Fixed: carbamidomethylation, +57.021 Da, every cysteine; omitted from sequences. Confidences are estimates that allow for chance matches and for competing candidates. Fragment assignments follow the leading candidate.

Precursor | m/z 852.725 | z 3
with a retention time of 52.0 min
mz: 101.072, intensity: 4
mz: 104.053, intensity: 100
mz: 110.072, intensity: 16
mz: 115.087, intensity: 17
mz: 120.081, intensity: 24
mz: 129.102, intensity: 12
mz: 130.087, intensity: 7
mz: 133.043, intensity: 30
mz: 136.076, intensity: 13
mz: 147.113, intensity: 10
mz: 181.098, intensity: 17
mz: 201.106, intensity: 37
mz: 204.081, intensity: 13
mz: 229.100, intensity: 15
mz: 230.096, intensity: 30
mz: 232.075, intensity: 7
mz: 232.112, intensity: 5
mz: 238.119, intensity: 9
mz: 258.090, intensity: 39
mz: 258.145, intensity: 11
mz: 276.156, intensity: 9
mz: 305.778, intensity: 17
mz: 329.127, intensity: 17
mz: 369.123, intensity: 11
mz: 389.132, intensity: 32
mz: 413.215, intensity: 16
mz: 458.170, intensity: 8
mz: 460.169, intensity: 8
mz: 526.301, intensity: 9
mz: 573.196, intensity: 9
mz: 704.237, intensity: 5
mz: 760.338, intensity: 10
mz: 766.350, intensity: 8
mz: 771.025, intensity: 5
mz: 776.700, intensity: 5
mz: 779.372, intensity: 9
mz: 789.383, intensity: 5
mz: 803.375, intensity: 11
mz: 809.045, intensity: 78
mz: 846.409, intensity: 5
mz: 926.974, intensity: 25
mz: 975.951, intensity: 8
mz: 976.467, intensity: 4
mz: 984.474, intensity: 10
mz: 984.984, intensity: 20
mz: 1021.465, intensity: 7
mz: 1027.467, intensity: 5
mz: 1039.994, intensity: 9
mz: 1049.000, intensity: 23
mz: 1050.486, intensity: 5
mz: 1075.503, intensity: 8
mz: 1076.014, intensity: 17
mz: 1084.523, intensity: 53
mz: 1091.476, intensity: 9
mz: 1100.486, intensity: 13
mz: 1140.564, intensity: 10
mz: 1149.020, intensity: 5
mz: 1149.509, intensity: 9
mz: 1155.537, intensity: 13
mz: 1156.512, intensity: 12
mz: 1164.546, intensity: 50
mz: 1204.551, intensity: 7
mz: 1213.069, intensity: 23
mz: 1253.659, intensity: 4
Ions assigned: nothing assigned
Candidate sequences: no reliable match
Measured neutral mass: 2555.153 Da

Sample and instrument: The biological material was derived from Homo sapiens. Enzyme: trypsin. MS/MS acquired on Q Exactive.